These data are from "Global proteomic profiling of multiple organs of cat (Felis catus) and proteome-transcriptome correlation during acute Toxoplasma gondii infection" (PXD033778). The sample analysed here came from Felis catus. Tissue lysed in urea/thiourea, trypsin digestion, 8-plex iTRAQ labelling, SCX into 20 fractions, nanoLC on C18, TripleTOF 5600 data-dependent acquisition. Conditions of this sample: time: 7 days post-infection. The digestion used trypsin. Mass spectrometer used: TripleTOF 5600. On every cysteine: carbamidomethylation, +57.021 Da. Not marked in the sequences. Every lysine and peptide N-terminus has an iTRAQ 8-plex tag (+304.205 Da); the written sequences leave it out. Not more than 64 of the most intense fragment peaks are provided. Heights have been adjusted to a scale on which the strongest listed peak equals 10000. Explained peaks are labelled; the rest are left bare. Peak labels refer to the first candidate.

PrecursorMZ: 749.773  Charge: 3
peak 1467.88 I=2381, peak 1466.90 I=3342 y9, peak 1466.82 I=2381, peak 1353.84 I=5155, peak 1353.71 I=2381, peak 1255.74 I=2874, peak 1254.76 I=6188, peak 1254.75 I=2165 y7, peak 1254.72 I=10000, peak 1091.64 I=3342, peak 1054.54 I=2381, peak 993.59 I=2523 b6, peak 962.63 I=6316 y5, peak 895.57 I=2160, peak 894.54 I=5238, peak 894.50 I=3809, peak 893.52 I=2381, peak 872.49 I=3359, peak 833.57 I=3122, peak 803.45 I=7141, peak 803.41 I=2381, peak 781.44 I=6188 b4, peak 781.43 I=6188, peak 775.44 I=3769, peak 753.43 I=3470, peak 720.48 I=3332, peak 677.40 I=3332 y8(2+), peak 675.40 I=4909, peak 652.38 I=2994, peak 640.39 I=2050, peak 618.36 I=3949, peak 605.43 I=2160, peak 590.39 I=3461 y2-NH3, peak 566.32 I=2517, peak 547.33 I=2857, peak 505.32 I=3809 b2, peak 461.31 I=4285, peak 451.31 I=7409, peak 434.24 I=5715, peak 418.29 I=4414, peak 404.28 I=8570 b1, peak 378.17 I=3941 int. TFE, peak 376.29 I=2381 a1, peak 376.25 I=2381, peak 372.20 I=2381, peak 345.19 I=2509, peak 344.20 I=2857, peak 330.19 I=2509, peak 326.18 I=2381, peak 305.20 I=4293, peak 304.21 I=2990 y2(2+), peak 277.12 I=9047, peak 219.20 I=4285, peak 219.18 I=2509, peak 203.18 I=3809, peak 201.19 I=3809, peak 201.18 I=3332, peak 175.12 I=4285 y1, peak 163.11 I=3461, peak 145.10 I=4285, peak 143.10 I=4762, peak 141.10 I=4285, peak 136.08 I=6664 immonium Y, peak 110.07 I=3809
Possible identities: {"VTFELVYEELLKR": "secure, 99%"}
Modifications: only the fixed ones
Formula: C91[13C]14H171N23[15N]2O28
Protein's organism: Felis catus